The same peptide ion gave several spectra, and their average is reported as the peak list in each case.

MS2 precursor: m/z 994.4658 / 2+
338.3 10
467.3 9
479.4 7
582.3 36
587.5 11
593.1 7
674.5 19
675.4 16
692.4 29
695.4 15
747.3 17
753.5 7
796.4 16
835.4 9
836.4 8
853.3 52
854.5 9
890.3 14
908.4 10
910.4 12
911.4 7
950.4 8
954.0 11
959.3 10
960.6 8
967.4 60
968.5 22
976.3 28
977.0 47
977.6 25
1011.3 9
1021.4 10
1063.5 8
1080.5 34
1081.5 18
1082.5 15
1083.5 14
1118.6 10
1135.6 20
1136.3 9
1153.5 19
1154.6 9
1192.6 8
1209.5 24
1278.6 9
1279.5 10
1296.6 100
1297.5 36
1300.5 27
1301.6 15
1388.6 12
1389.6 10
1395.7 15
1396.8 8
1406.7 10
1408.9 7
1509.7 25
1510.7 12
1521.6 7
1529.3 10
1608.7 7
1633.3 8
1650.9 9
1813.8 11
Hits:
#1 SYEVNVSELNGTIDEYR 99%
Chemical formula: C85H130N22O33 | Monoisotopic mass: 1986.9171 Da | Source protein: Spindle pole body protein pcp1 (pcp1, Q92351) | Position in protein: 556-572 | Organism: Schizosaccharomyces pombe | Order taken from the database: S1-E3
Explained peaks: 338.3 (y2 +YR); 467.3 (y3 +E); 582.3 (y4 +D); 695.4 (y5 +I); 796.4 (y6 +T); 853.3 (y7 +G); 967.4 (y8 +N); 1080.5 (y9 +L); 1209.5 (y10 +E); 1296.6 (y11 +S); 1395.7 (y12 +V); 1509.7 (y13 +N); 1608.7 (y14 +V); 479.4 (b4); 593.1 (b5 +N); 692.4 (b6 +V); 908.4 (b8 +SE); 1021.4 (b9 +L); 1135.6 (b10 +N); 1192.6 (b11 +G); 1406.7 (b13 +TI); 1521.6 (b14 +D); 1650.9 (b15 +E); 1813.8 (b16 +Y); 835.4 (y7-18); 950.4 (y8-17); 1063.5 (y9-17); 1278.6 (y11-18); 1279.5 (y11-17); 890.3 (b8-18); 1118.6 (b10-17); 1388.6 (b13-18); 968.5 (y8 isotope); 1081.5 (y9 isotope); 1297.5 (y11 isotope); 1389.6 (b13-18 isotope); 1396.8 (y12 isotope); 1510.7 (y13 isotope)

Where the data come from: Sample from Schizosaccharomyces pombe. The fragments were produced by CID. MS2 resolution: low (0.5 m/z tolerance).